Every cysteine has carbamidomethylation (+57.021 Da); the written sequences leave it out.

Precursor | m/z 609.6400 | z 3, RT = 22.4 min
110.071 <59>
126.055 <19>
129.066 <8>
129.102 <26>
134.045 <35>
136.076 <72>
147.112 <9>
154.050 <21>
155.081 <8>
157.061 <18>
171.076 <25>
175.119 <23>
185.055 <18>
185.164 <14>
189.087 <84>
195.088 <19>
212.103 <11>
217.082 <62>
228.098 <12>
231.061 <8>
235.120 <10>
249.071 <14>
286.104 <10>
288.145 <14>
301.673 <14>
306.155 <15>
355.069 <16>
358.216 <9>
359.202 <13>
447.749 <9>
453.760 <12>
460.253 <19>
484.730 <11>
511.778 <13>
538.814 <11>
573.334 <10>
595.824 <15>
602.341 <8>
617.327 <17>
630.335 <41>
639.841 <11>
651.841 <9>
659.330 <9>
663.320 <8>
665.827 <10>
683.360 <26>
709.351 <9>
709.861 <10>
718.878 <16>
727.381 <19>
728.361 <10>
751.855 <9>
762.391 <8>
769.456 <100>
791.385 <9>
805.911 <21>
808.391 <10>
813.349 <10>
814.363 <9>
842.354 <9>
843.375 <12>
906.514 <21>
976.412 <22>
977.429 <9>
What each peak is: 175.119 -> y1 +R | 359.202 -> y3 +PS | 460.253 -> y4 +T | 573.334 -> y5 +I | 769.456 -> y7 +PV | 906.514 -> y8 +H | 453.760 -> y8++ | 538.814 -> y10++ +GL | 639.841 -> y12++ +SD | 683.360 -> y13++ +S | 718.878 -> y14++ +A | 762.391 -> y15++ +S | 805.911 -> y16++ +S | 217.082 -> b2 +SE | 286.104 -> b3-H2O | 189.087 -> a2 | 235.120 -> HP internal | 110.071 -> imm H
Peptide call: SESSASSDGLHPVITPSR, probability 90%
Theoretical neutral mass: 1825.8806 Da; Bonds covered: 12 of 17; From protein: Mucin-20 (MUC20, Q8N307); Location: 345-362

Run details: The sample originates from Homo sapiens. Recorded for this sample: material: urine; clinical group: healthy; extract: protein fraction (ultrafiltration retentate, digested); fraction: fraction 6; method: LC-MS/MS, Q Exactive. The method of fragmentation was HCD.